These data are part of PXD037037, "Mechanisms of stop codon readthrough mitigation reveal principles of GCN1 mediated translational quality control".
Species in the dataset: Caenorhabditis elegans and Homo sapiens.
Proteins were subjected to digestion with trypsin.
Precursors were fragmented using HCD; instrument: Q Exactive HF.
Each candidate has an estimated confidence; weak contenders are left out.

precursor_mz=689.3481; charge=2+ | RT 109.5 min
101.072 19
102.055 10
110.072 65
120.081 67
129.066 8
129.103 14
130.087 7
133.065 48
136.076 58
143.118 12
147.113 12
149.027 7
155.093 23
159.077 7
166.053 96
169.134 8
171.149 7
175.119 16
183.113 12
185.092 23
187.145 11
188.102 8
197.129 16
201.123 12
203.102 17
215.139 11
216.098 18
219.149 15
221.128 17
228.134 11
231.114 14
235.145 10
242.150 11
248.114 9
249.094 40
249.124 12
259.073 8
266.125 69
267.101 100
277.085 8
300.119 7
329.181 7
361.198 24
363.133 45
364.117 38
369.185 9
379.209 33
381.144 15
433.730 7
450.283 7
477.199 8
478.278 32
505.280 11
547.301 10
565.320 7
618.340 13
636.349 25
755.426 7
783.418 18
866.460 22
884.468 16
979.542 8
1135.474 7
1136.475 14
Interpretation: HQLVSAFTLNTM(ox), probability 0.99
PTMs: oxidation on M12
Formula: C60H96N16O19S
Calculated mass: 1376.6758 Da
Explained intensity: 70%
Backbone bonds with an ion: 9 of 11
Protein match: Vitellogenin-6 (vit-6, P18948)
Residues: 280-291
Neutral mass: 1376.682 Da
Peptide ends: one end was not made by the enzyme
Order not shown by the fragments: H1-Q2, S5-A6
Fragment matches: 101.072 Imm-Q, 102.055 y1-CH4SO, 110.072 Imm-H, 120.081 Imm-F, 159.077 internal SA, 166.053 y1, 187.145 internal TL-CO, 188.102 internal NT-CO, 197.129 internal TL-H2O, 203.102 y2-CH4SO, 215.139 internal TL, 216.098 internal NT, 221.128 internal FT-CO, 228.134 internal LN, 231.114 internal FT-H2O, 242.150 internal QL, 248.114 b2-H2O, 249.124 internal FT, 266.125 b2, 267.101 y2, 329.181 internal TLN, 361.198 b3-H2O, 363.133 y3-H2O, 364.117 y3-NH3, 379.209 b3, 381.144 y3, 433.730 b8-H2O++, 450.283 a4, 477.199 y4-NH3, 478.278 b4, 547.301 b5-H2O, 618.340 b6-H2O, 636.349 b6, 755.426 a7, 783.418 b7, 866.460 b8-H2O, 884.468 b8, 979.542 b9-H2O